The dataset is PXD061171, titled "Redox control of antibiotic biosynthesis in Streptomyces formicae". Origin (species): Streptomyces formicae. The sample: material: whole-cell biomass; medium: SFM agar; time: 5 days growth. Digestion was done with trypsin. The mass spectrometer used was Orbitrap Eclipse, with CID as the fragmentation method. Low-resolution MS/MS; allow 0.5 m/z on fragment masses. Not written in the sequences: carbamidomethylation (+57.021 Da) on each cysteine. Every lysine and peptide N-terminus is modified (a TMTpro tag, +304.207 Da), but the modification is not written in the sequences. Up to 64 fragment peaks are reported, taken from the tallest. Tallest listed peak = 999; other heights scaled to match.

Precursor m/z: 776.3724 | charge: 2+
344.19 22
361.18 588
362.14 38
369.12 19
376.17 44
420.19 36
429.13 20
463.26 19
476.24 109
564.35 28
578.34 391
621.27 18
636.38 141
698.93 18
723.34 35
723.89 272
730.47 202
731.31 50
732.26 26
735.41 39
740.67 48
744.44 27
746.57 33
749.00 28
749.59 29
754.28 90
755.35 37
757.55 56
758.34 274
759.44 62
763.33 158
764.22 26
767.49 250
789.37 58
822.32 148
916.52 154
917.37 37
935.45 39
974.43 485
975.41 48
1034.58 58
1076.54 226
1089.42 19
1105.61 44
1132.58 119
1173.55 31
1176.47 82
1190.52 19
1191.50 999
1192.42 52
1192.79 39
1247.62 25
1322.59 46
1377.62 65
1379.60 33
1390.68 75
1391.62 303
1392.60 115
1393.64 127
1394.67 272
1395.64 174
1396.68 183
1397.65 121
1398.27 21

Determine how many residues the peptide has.
11 residues in total.

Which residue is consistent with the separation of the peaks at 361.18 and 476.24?
Gap: 115.06 | Match: aspartate (D) | Residue mass: 115.03

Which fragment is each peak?
1191.50 -> b9 | 361.18 -> y2 | 974.43 -> y8 | 578.34 -> b3 | 767.49 -> precursor-H2O^2 | 1076.54 -> b8 | 763.33 -> b5 | 476.24 -> y3 | 1176.47 -> y10 | 1377.62 -> b10 | 789.37 -> y6 | 1192.42 -> b9 iso1 | 975.41 -> y8 iso1 | 376.17 -> b1 | 735.41 -> a5 | 362.14 -> y2 iso1 | 1173.55 -> b9-H2O | 764.22 -> b5 iso1 | 344.19 -> y2-NH3 | 463.26 -> b2 | 1089.42 -> y9

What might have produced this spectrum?
1) ASDGQPTDDWR (0.99)

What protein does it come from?
Tellurium resistance protein (KY5_6287, A0A291QIN6), residues 130 to 140.

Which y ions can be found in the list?
y2, y3, y6, y8, y9 and y10.

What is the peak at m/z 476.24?
The identity of the m/z 476.24 peak is y3: the last 3 residues (DWR), charge 1+.

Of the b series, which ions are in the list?
b1, b2, b3, b5, b8, b9 and b10.